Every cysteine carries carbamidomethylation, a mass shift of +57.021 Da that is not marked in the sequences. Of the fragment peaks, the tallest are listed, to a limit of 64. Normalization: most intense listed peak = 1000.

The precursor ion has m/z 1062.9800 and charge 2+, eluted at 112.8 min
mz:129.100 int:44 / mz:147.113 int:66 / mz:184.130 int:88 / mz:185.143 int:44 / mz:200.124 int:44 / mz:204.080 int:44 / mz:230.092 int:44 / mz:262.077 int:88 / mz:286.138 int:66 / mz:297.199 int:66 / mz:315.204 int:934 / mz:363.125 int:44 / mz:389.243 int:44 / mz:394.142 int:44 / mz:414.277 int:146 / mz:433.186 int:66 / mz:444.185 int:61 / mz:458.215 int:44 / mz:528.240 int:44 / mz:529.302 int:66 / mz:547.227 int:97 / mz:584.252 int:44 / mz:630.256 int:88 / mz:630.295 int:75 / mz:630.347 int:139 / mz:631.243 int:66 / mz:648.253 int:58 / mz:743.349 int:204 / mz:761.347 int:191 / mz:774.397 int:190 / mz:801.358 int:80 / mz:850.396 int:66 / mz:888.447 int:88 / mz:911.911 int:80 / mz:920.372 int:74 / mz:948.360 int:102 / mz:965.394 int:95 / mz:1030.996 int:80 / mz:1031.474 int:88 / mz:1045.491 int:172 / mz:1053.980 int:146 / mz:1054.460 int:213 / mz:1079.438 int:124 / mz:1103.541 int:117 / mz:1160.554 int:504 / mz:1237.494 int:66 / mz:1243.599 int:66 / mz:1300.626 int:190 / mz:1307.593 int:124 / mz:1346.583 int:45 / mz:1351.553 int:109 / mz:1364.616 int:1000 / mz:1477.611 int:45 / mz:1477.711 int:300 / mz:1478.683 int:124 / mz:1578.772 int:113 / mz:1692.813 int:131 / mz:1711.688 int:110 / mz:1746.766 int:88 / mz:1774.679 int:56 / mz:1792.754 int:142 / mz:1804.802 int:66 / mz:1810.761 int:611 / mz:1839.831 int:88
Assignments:
147.113	y1
286.138	b3
315.204	y3
414.277	y4
529.302	y5
547.227	b5
630.256	b6-H2O
630.347	y6
631.243	b6-NH3
648.253	b6
743.349	b7-H2O
761.347	b7
774.397	y8
801.358	b8-NH3
888.447	y9
911.911	y19-NH3²⁺
965.394	b9
1053.980	p-H2O²⁺
1054.460	p-NH3²⁺
1079.438	b11
1103.541	y12
1160.554	y13
1243.599	y14-CH4SO
1307.593	y14
1346.583	y15-H2O
1351.553	b14
1364.616	y15
1477.611	b16-H2O
1477.711	y16
1578.772	y17
1692.813	y18
1711.688	b18
1746.766	b19-CH4SO
1792.754	b19-H2O
1810.761	b19
1839.831	y19
Ranked matches:
#1 DAVM[+15.9949]NTIGM[+15.9949]GGGTNGSTDVPAK (99%)
PTMs: oxidation on M4 and oxidation on M9; Molecular formula: C84H141N25O35S2; Explained intensity: 77%; Measured neutral mass: 2123.945 Da

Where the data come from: Conditions of this sample: organism: Hordeum vulgare; strain: Golden Promise; material: embryo; extract: phosphopeptide enrichment (HAMMOC, titania). The peptides come from proteins digested with trypsin. Source instrument: TripleTOF 5600.